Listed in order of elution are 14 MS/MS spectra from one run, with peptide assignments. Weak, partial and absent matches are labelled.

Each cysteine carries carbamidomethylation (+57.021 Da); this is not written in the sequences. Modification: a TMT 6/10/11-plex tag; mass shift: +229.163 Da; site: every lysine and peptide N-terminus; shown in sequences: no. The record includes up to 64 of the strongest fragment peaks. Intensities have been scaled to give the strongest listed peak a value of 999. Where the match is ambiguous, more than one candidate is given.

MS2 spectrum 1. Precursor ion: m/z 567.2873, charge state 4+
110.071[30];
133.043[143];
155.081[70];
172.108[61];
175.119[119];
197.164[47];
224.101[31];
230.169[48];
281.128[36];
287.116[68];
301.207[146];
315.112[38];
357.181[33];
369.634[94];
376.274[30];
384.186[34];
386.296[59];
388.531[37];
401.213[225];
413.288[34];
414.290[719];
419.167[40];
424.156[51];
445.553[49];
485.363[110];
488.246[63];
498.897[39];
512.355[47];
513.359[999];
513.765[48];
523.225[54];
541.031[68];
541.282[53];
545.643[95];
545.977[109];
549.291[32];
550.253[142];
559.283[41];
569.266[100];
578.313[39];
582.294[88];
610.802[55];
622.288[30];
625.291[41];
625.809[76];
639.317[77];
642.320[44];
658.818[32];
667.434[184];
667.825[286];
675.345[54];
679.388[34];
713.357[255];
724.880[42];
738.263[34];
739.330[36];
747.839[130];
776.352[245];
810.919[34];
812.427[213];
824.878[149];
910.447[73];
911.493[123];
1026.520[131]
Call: unidentified

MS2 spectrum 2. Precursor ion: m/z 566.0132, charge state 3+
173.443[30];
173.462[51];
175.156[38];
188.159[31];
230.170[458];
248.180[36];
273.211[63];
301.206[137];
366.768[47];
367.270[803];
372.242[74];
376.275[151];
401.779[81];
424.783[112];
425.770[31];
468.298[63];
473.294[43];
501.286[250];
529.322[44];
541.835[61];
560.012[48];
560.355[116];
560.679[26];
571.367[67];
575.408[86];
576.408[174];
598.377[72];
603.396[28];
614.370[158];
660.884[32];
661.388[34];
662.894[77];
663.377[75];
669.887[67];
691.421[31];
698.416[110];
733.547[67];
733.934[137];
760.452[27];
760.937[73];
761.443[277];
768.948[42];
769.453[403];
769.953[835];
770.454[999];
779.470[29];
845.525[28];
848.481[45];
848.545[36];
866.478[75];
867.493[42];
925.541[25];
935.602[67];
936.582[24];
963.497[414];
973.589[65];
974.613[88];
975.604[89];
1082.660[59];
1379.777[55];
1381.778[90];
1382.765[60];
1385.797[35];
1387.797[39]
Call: AAEIFSN[+0.9840]KK, 0.99
Identified fragments:
230.170 → cleaved tag
273.211 → a1+
301.206 → b1+
367.270 → y2++
372.242 → b2+
376.275 → y1+
424.783 → y3++
468.298 → y4++
473.294 → a3+
501.286 → b3+
541.835 → y5++
560.012 → parent-H2O+++
598.377 → y6++
614.370 → b4+
660.884 → b8++
661.388 → b8++ isotope
662.894 → y7++
698.416 → y8++
733.547 → y2+
761.443 → b5+
848.481 → b6+
848.545 → y3+
935.602 → y4+
963.497 → b7+
1082.660 → y5+

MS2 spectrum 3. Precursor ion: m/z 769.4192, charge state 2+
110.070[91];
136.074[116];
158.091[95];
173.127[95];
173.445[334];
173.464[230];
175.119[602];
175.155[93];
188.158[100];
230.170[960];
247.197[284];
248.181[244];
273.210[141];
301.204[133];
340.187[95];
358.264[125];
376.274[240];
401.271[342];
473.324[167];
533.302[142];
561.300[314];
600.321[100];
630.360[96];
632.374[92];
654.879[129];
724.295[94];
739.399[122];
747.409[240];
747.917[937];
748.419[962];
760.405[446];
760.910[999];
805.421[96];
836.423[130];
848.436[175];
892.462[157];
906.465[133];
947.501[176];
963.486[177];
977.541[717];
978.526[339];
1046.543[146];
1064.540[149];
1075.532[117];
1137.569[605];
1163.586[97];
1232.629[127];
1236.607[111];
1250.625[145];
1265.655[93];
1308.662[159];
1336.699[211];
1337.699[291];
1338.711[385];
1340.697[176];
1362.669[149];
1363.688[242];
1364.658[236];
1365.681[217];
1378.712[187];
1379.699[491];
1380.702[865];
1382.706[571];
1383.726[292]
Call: ANGQFTVVANMR selected as M+1, 0.50
Identified fragments:
158.091 → y1-NH3+
175.119 → y1+
230.170 → cleaved tag
273.210 → a1+
301.204 → b1+
600.321 → b4+
747.409 → b5+
748.419 → b5+ isotope
760.405 → parent-NH3++
760.910 → parent-NH3++ isotope
848.436 → b6+
947.501 → b7+
1236.607 → y11+
1362.669 → b11+

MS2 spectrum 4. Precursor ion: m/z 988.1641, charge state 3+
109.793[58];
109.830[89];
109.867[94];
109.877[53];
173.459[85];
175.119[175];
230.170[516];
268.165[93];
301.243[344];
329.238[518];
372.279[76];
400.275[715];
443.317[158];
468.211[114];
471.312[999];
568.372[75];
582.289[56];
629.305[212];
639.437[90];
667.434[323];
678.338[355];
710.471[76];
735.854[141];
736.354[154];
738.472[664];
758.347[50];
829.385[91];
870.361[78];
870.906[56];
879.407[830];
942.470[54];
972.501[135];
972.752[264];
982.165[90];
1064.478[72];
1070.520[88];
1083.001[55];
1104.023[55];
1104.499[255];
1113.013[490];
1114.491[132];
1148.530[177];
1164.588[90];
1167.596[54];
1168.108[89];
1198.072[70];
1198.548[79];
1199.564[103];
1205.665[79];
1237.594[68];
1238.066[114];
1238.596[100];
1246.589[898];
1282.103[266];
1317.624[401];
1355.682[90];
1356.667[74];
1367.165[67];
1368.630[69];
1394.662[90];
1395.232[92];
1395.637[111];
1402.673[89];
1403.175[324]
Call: VAAPVAPPSADSAEDREQLAESYGFR, 0.99
Identified fragments:
175.119 → y1+
230.170 → cleaved tag
268.165 → APV internal
301.243 → a1+
329.238 → b1+
372.279 → a2+
400.275 → b2+
443.317 → a3+
468.211 → PPSAD internal
471.312 → b3+
568.372 → b4+
629.305 → y5+
639.437 → a5+
667.434 → b5+
678.338 → y11++
735.854 → y12++
736.354 → y12++ isotope
738.472 → b6+
758.347 → y6+
829.385 → y7+
870.906 → y15-NH3++
879.407 → y15++
942.470 → y8+
982.165 → parent-H2O+++
1064.478 → y19++
1070.520 → y9+
1104.499 → y20-NH3++
1113.013 → y20++
1148.530 → y21++
1167.596 → b21++
1168.108 → b21++ isotope
1198.072 → y22++
1199.564 → y10+
1205.665 → b11+
1237.594 → y23-H2O++
1238.066 → y23-NH3++
1246.589 → y23++
1282.103 → y24++
1317.624 → y25++
1355.682 → y11+

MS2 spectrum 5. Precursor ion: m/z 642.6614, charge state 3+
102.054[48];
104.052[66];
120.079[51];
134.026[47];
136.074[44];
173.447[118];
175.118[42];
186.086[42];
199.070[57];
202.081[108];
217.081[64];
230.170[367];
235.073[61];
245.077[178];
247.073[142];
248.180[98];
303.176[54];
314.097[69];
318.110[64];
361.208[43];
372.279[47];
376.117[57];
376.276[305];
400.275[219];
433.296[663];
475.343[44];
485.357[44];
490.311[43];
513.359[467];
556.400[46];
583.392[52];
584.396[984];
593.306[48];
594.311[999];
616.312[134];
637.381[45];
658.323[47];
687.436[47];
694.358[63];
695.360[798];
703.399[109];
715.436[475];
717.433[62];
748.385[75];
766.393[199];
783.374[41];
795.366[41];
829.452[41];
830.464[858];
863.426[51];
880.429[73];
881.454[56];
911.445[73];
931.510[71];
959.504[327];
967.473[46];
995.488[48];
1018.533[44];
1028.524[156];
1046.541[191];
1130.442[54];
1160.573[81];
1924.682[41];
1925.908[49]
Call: GILAMDESN[+0.9840]ATCGK, 0.90
Identified fragments:
102.054 → immonium E
104.052 → immonium M
199.070 → ES-H2O internal
217.081 → ES internal
230.170 → cleaved tag
245.077 → DE internal
247.073 → MD internal
318.110 → AMD internal
372.279 → a2+
376.117 → MDE internal
376.276 → y1+
400.275 → b2+
433.296 → y2+
513.359 → b3+
556.400 → a4+
584.396 → b4+
687.436 → a5+
715.436 → b5+
748.385 → y5-NH3+
830.464 → b6+
931.510 → a7+
959.504 → b7+
967.473 → y7+
1028.524 → b8-H2O+
1046.541 → b8+

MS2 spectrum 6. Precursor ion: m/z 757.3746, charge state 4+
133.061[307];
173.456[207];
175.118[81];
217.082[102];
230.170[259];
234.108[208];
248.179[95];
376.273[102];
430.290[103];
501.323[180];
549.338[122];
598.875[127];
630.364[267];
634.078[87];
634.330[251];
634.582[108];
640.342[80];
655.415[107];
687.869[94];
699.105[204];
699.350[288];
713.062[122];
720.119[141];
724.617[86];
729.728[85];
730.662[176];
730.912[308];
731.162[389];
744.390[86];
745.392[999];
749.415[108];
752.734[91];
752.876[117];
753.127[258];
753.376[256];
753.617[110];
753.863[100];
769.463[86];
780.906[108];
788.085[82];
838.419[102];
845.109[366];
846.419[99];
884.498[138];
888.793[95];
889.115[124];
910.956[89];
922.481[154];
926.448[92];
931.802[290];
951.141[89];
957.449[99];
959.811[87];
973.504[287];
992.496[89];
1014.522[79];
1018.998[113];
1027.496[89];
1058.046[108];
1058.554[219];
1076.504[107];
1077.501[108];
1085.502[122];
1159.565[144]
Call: VTAEDAQTYAQEN[+0.9840]GLFFM[+15.9949]ETSAK, 0.25
Identified fragments:
230.170 → cleaved tag
376.273 → y1+
430.290 → b2+
501.323 → b3+
630.364 → b4+
745.392 → b5+
752.876 → parent-H2O++++
753.127 → parent-NH3++++
753.376 → parent-NH3++++ isotope
1058.554 → y7+

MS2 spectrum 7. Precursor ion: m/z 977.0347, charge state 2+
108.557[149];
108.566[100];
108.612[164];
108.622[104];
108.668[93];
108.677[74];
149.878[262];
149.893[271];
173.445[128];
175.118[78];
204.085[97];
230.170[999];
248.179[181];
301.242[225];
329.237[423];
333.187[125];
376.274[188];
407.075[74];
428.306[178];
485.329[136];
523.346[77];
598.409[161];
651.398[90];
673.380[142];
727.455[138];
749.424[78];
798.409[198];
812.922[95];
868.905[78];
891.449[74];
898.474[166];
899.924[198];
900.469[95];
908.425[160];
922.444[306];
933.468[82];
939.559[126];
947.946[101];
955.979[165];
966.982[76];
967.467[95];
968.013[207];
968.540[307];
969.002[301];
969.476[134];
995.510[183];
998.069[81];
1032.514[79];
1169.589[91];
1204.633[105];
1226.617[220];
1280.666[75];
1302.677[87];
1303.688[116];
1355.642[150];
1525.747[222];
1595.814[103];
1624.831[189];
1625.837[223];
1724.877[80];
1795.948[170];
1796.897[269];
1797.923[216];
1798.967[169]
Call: VVGLEGHVMEQFK and a sodium ion in place of a proton (+21.982 Da), position not fixed by the fragments, 0.90
Identified fragments:
230.170 → cleaved tag
301.242 → a1+
329.237 → b1+
376.274 → y1+
428.306 → b2+
485.329 → b3+
523.346 → y2+
598.409 → b4+
651.398 → y3+
727.455 → b5+
812.922 → y12++
933.468 → y5+
968.013 → parent-H2O++
968.540 → parent-NH3++
1169.589 → y7+
1226.617 → y8+
1302.677 → b10+
1303.688 → b10+ isotope
1355.642 → y9+
1525.747 → y11+
1624.831 → y12+
1625.837 → y12+ isotope

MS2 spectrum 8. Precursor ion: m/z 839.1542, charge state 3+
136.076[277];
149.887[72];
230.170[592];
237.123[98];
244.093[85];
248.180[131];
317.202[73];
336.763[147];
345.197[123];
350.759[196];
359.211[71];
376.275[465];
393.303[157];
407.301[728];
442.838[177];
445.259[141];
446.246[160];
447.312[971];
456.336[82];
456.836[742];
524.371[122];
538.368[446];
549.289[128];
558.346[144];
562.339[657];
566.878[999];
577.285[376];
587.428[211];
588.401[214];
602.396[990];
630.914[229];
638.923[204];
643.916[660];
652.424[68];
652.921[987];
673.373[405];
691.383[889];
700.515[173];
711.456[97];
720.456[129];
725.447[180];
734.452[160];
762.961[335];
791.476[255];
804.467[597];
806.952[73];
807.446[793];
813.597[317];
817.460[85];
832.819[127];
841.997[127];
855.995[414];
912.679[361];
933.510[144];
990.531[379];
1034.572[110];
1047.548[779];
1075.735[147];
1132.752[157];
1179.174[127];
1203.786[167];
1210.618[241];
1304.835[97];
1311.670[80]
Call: KILVYGATYGGELEDAK selected as M+1, 0.99
Identified fragments:
136.076 → immonium Y
230.170 → cleaved tag
244.093 → GGE internal
350.759 → b2++
376.275 → y1+
407.301 → b3++
447.312 → y2+
456.836 → b4++
538.368 → b5++
562.339 → y3+
566.878 → b6++
587.428 → b1+
602.396 → b7++
643.916 → b8-H2O++
652.921 → b8++
673.373 → y4-H2O+
691.383 → y4+
700.515 → b2+
725.447 → b9-H2O++
734.452 → b9++
762.961 → b10++
791.476 → b11++
804.467 → y5+
813.597 → b3+
832.819 → parent-H2O+++
855.995 → b12++
933.510 → y6+
990.531 → y7+
1034.572 → b15++
1047.548 → y8+
1075.735 → b5+
1132.752 → b6+
1203.786 → b7+
1210.618 → y9+
1304.835 → b8+
1311.670 → y10+

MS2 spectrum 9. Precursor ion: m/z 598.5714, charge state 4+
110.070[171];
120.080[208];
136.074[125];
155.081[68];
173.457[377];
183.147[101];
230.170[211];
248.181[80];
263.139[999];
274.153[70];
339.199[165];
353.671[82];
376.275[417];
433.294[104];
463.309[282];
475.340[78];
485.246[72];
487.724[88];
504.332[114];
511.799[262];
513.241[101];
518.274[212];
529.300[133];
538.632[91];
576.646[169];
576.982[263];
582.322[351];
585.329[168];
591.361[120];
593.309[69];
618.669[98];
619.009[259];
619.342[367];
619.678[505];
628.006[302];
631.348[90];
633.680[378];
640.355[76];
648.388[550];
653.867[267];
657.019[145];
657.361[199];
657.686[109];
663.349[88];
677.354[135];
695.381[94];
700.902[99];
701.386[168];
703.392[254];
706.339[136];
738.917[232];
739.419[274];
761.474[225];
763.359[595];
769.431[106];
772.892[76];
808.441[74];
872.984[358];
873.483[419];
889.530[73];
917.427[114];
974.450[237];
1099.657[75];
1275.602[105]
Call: SSGGMGGPGGP[+15.9949]GFPLQIGQSK selected as M+1, 0.90; or SSGGMGGPGGPGFP[+15.9949]LQIGQSK selected as M+1, 0.05
Same sequence; the site is what is uncertain.
Identified fragments under the best match:
120.080 → immonium F
230.170 → cleaved tag
339.199 → PLQ internal
376.275 → y1+
463.309 → y2+
518.274 → b4+
591.361 → y3+
648.388 → y4+
706.339 → b6+
761.474 → y5+
763.359 → b7+
889.530 → y6+
917.427 → b9+
974.450 → b10+
1099.657 → y8+

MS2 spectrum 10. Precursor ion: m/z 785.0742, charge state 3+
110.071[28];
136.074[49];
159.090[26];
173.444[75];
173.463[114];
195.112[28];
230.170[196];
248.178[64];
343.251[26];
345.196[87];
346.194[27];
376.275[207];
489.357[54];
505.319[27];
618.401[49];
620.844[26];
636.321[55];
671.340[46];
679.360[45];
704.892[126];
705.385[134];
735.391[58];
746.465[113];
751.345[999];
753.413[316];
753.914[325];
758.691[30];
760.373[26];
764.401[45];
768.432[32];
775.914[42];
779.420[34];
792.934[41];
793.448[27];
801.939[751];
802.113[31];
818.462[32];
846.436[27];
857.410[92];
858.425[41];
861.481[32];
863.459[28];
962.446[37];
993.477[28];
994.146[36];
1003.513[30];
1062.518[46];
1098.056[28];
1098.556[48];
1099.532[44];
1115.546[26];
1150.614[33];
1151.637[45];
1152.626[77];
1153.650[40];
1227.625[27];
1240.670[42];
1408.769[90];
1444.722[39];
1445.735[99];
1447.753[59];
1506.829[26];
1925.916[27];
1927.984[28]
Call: DYQDPPPAPFIDGAELK with a sodium ion in place of a proton (+21.982 Da); the site is not settled, 0.90
Identified fragments:
136.074 → immonium Y
195.112 → PP internal
230.170 → cleaved tag
345.196 → b1+
376.275 → y1+
489.357 → y2+
618.401 → y3+
620.844 → y9++
636.321 → b3+
704.892 → y11++
746.465 → y5+
751.345 → b4+
753.413 → y12++
753.914 → y12++ isotope
792.934 → y13-H2O++
801.939 → y13++
1240.670 → y9+
1408.769 → y11+

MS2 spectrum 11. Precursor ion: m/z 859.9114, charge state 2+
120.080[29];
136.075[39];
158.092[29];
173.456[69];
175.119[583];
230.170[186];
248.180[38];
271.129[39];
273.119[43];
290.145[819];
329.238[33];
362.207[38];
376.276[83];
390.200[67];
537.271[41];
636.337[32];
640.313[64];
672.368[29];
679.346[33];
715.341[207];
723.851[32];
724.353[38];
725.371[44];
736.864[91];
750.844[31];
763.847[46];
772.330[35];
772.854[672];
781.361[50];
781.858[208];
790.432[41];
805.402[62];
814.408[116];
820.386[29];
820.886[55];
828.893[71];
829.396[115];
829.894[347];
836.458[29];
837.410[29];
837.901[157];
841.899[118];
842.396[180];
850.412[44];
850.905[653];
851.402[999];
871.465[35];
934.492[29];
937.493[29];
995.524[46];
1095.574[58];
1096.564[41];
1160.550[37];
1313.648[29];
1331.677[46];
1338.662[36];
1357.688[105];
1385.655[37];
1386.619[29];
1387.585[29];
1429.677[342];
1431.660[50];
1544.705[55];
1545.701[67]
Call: CFVGGLAWATDDR + a sodium ion in place of a proton (+21.982 Da) (site open), 0.90
Identified fragments:
120.080 → immonium F
158.092 → y1-NH3+
175.119 → y1+
230.170 → cleaved tag
273.119 → y2-NH3+
290.145 → y2+
362.207 → a1+
390.200 → b1+
537.271 → b2+
636.337 → b3+
850.905 → parent-H2O++
851.402 → parent-NH3++
934.492 → b7+
1429.677 → b11+
1544.705 → b12+
1545.701 → b12+ isotope

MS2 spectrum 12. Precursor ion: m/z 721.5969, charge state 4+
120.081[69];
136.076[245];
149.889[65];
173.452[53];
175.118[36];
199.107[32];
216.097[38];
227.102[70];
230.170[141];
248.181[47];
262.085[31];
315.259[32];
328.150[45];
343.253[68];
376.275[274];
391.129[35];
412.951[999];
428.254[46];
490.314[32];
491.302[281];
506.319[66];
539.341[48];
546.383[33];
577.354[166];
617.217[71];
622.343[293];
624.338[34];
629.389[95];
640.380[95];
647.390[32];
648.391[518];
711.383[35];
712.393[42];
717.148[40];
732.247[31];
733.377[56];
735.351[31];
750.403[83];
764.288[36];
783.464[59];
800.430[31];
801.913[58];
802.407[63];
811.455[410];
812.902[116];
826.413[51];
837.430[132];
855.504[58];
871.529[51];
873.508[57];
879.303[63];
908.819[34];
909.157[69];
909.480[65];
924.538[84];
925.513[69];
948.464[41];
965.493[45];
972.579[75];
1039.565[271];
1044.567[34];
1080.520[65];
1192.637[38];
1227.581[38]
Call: IYAAYIDPETCEFDQSQMDK selected as M+1, 0.99
Identified fragments:
120.081 → immonium F
136.076 → immonium Y
199.107 → PE-CO internal
216.097 → QS internal
227.102 → PE internal
230.170 → cleaved tag
262.085 → TC internal
315.259 → a1+
328.150 → PET internal
343.253 → b1+
376.275 → y1+
391.129 → ETC internal
491.302 → y2+
506.319 → b2+
577.354 → b3+
622.343 → y3+
648.391 → b4+
733.377 → y4-NH3+
750.403 → y4+
764.288 → PETCEF internal
783.464 → a5+
811.455 → b5+
837.430 → y5+
924.538 → b6+
948.464 → y6-NH3+
965.493 → y6+
1039.565 → b7+
1080.520 → y7+
1227.581 → y8+

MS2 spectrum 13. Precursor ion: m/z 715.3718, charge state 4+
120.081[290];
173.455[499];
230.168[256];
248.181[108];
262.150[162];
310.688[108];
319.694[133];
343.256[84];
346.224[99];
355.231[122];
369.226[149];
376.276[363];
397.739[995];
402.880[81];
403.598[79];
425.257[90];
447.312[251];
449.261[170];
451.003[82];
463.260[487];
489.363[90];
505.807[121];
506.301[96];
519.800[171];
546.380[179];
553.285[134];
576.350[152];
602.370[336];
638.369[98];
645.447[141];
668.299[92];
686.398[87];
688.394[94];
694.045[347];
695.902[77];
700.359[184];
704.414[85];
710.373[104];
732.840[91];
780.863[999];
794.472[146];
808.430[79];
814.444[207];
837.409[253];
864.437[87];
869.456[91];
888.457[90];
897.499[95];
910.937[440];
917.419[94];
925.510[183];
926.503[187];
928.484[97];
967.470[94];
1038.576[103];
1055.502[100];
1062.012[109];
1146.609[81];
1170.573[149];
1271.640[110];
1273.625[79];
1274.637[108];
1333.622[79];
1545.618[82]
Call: LHTGVGMIFLPQDDTFMQEAK, carrying a sodium ion in place of a proton (+21.982 Da) at an undetermined site, 0.90
Identified fragments:
120.081 → immonium F
230.168 → cleaved tag
310.688 → b4-H2O++
319.694 → b4++
343.256 → b1+
369.226 → b5++
376.276 → y1+
397.739 → b6++
447.312 → y2+
463.260 → b7++
519.800 → b8++
576.350 → y3+
668.299 → y9++
686.398 → y4-H2O+
704.414 → y4+
780.863 → y11++
794.472 → b6+
837.409 → y12++
888.457 → b14++
910.937 → y13++
925.510 → b7+
967.470 → y14++
1038.576 → b8+

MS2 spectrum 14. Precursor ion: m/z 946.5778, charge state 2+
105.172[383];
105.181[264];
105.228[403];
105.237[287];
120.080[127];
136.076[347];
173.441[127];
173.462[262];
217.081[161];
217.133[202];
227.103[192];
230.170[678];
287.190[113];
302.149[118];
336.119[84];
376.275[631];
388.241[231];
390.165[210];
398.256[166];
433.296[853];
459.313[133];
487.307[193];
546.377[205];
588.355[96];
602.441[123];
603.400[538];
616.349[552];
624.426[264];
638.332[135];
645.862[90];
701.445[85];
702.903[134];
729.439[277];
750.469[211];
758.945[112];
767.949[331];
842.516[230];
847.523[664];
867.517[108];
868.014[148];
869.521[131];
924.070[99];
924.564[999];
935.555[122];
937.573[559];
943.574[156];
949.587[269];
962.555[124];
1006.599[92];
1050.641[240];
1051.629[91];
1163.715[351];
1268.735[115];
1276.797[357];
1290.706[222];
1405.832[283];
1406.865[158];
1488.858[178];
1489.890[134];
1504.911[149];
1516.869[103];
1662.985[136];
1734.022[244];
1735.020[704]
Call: GTVEIITPVELIK with a sodium ion in place of a proton (+21.982 Da) (unlocalised), 0.90
Identified fragments:
230.170 → cleaved tag
287.190 → b1+
376.275 → y1+
388.241 → b2+
459.313 → a3+
487.307 → b3+
588.355 → a4+
602.441 → y3+
616.349 → b4+
729.439 → b5+
842.516 → b6+
937.573 → parent-H2O++
943.574 → b7+
949.587 → y6+
1050.641 → y7+
1163.715 → y8+
1276.797 → y9+
1290.706 → b10+
1405.832 → y10+
1504.911 → y11+
1516.869 → b12+

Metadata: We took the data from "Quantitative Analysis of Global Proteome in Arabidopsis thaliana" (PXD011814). Sample source (organism): Arabidopsis thaliana. Recorded for this sample: material: seedling. Protein cleavage by trypsin. These are HCD spectra acquired on Q Exactive.